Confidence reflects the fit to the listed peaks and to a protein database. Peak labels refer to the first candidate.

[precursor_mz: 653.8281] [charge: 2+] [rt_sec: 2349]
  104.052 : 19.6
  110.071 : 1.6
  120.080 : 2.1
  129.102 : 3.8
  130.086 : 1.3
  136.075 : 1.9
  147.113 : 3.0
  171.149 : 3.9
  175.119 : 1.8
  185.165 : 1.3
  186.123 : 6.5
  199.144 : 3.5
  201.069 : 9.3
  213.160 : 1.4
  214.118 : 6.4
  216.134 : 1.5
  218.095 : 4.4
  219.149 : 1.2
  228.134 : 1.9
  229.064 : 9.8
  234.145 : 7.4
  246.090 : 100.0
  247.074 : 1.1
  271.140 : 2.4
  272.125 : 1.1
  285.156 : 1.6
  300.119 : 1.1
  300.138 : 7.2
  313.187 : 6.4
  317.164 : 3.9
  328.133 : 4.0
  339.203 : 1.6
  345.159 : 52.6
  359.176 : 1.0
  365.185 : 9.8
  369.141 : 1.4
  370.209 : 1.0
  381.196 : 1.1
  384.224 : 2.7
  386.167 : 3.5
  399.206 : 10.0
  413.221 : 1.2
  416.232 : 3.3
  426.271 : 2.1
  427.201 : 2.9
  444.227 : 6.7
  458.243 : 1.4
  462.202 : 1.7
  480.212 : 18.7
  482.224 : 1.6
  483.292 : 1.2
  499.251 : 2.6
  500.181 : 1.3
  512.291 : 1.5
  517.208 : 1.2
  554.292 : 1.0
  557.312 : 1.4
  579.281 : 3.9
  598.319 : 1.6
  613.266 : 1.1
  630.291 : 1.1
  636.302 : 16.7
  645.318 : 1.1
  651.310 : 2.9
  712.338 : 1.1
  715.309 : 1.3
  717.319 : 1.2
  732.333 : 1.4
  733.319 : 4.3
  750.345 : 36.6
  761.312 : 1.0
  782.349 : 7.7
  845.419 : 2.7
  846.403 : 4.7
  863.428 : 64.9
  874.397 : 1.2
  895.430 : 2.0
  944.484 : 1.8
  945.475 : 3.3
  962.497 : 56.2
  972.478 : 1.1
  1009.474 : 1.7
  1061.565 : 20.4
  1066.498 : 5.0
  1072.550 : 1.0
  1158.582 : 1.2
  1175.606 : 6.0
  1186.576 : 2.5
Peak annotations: 147.113 is y1, 234.145 is y2, 365.185 is y3, 480.212 is y4, 579.281 is y5, 636.302 is y6, 750.345 is y7, 863.428 is y8, 962.497 is y9, 1061.565 is y10, 1175.606 is y11, 246.090 is b2, 345.159 is b3, 444.227 is b4, 557.312 is b5, 129.102 is y1-18, 130.086 is y1-17, 216.134 is y2-18, 462.202 is y4-18, 732.333 is y7-18, 733.319 is y7-17, 845.419 is y8-18, 846.403 is y8-17, 944.484 is y9-18, 945.475 is y9-17, 1158.582 is y11-17, 229.064 is b2-17, 328.133 is b3-17, 427.201 is b4-17, 218.095 is a2, 317.164 is a3, 416.232 is a4, 645.318 is precursor-17^2, 171.149 is int. VV-28, 185.165 is int. VL-28, 186.123 is int. NV-28, 199.144 is int. VV, 213.160 is int. VL, 214.118 is int. NV, 228.134 is int. LN, 247.074 is int. DM, 271.140 is int. NGV, 272.125 is int. GVD, 285.156 is int. LNG, 313.187 is int. NVV, 384.224 is int. VLNG, 386.167 is int. NGVD, 426.271 is int. NVVL, 104.052 is Imm-M
Top hit: MNVVLNGVDMSK - very strong, 99%
Mods: none
Calculated mass: 1305.6421 Da
Explained intensity: 86%
Backbone bonds with an ion: 11 of 11
Order not shown by the fragments: none

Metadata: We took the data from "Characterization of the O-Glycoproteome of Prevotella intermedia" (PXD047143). Source species: Prevotella intermedia ATCC 25611 = DSM 20706. Experimental condition: strain: ATCC 25611. The peptides come from proteins digested with trypsin. Instrument for these spectra: Orbitrap Fusion Lumos.